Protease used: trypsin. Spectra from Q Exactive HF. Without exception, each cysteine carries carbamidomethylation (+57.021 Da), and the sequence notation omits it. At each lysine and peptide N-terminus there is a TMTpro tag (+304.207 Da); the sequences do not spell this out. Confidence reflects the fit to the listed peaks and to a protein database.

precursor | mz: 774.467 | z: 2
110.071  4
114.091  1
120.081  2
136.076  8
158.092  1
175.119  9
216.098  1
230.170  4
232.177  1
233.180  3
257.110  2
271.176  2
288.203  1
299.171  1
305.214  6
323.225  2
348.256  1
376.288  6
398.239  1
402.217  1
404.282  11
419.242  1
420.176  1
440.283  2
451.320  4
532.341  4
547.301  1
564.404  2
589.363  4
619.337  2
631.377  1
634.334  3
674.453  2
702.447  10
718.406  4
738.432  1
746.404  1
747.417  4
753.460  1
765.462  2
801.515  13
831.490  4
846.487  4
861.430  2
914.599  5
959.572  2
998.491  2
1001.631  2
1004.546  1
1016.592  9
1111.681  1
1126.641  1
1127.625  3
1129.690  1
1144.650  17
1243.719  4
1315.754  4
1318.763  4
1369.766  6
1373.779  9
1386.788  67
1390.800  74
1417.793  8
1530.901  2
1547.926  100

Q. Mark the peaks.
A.
158.092 y1-NH3
175.119 y1
271.176 y2-NH3
288.203 y2
299.171 int(QGL)
305.214 intact tag
376.288 a1
398.239 int(QGLV)
402.217 y3-NH3
404.282 b1
419.242 y3
532.341 b2
547.301 y4
589.363 b3
634.334 y5
674.453 a4
702.447 b4
747.417 y6
765.462 parent-H2O++
801.515 b5
846.487 y7
914.599 b6
959.572 y8
1001.631 b7
1016.592 y9
1111.681 b8-H2O
1126.641 y10-H2O
1127.625 y10-NH3
1129.690 b8
1144.650 y10
1547.926 parent

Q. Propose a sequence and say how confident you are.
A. VQGLVISQMLR
Est. probability: 99%

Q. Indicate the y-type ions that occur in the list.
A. y1, y2, y3, y4, y5, y6, y7, y8, y9 and y10.